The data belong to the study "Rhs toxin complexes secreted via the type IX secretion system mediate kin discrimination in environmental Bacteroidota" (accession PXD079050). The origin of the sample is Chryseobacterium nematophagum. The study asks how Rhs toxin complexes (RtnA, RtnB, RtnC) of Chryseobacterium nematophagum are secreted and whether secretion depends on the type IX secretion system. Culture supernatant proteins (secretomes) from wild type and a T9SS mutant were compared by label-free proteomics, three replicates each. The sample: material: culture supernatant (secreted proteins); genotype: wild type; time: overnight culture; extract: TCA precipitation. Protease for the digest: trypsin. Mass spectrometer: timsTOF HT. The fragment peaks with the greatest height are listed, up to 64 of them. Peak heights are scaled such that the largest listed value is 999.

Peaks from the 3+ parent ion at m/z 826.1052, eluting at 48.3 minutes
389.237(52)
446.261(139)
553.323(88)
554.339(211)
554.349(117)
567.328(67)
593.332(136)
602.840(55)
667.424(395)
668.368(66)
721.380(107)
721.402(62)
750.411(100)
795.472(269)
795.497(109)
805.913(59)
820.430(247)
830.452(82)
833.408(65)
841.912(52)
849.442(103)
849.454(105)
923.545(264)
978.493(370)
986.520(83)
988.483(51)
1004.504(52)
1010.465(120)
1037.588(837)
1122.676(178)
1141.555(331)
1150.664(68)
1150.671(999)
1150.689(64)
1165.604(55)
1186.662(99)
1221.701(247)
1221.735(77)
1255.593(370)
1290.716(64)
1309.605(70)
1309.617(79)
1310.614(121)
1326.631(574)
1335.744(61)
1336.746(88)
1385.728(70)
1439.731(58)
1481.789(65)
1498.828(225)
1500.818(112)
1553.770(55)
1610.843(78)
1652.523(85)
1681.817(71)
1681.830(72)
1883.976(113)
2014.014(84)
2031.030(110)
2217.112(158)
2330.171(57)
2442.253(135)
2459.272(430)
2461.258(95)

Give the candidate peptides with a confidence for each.
RVLNALQQNIANYEQQFGEIK
Confidence: near certain

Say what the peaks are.
m/z 389.237: y3 +EIK
m/z 446.261: y4 +G
m/z 593.332: y5 +F
m/z 721.380: y6 +Q
m/z 849.442: y7 +Q
m/z 978.493: y8 +E
m/z 1141.555: y9 +Y
m/z 1255.593: y10 +N
m/z 1326.631: y11 +A
m/z 1439.731: y12 +I
m/z 1553.770: y13 +N
m/z 1681.817: y14 +Q
m/z 554.339: b5
m/z 667.424: b6 +L
m/z 795.472: b7 +Q
m/z 923.545: b8 +Q
m/z 1037.588: b9 +N
m/z 1150.671: b10 +I
m/z 1221.701: b11 +A
m/z 1335.744: b12 +N
m/z 668.368: b12 2+
m/z 1498.828: b13 +Y
m/z 1883.976: b16 +EQQ
m/z 2031.030: b17 +F
m/z 2217.112: b19 +GE
m/z 2330.171: b20 +I
m/z 1165.604: b20 2+
m/z 1309.605: y11-NH3
m/z 988.483: y17-H2O 2+
m/z 567.328: b10-NH3 2+
m/z 602.840: b11-NH3 2+
m/z 1481.789: b13-NH3
m/z 1610.843: b14-NH3
m/z 805.913: b14-NH3 2+
m/z 2014.014: b17-NH3
m/z 1122.676: a10
m/z 820.430: precursor-NH3 3+
m/z 1336.746: b12 13C

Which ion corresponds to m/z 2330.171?
The peak at m/z 2330.171 is assigned to b20, which represents the first 20 residues (RVLNALQQNIANYEQQFGEI), charge 1+.

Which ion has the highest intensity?
mz=1150.671; ion=b10; description=the first 10 residues (RVLNALQQNI), charge 1+

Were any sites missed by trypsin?
Cleavage was missed after R1, for a total of 1.